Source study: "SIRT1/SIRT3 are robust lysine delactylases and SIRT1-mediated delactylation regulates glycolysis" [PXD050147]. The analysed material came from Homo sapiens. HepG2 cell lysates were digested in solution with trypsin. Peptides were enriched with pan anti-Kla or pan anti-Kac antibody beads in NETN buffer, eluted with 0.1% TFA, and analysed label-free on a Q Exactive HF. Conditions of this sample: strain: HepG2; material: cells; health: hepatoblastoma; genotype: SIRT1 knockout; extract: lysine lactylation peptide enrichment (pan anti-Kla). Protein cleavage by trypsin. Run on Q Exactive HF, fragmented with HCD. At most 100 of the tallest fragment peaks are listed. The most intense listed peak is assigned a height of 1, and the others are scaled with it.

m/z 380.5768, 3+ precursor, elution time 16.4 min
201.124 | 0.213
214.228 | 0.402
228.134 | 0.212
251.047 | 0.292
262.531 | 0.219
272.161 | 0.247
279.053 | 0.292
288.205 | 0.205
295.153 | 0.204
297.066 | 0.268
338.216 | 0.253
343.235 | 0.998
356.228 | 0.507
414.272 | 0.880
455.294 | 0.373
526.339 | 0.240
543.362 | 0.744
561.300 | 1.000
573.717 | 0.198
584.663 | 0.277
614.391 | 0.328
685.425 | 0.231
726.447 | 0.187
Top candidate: KQVVAK[+72.0211]APVK
How sure: 0.75
Precursor neutral mass: 1138.709 Da
Identified fragments: 228.134 int(QV), 272.161 int(AK[+72.0211]), 338.216 b3-H2O, 343.235 y3, 356.228 b3, 414.272 y4, 455.294 b4, 526.339 b5, 614.391 y5, 685.425 y6, 726.447 b6